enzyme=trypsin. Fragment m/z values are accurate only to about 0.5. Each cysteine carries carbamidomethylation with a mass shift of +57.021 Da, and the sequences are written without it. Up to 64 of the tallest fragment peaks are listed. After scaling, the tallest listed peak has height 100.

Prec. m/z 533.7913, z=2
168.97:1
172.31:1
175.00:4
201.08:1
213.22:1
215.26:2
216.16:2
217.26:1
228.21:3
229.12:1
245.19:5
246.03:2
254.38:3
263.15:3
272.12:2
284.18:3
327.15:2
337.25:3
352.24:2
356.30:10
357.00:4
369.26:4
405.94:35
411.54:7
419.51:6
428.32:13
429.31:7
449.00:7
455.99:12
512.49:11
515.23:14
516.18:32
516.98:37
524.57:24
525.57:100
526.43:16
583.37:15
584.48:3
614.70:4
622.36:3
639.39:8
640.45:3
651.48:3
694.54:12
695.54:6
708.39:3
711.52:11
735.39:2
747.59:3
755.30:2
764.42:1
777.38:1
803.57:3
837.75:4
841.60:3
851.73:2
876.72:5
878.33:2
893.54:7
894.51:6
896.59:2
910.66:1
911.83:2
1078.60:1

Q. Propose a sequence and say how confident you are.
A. AVGQPADRPR
Match confidence: near certain

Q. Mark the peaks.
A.
272.12 → y2
428.32 → y3
711.52 → y6
449.00 → y8 2+
228.21 → b3
356.30 → b4
639.39 → b7
694.54 → y6-NH3
622.36 → b7-NH3
640.45 → b7 isotope
695.54 → y6-NH3 isotope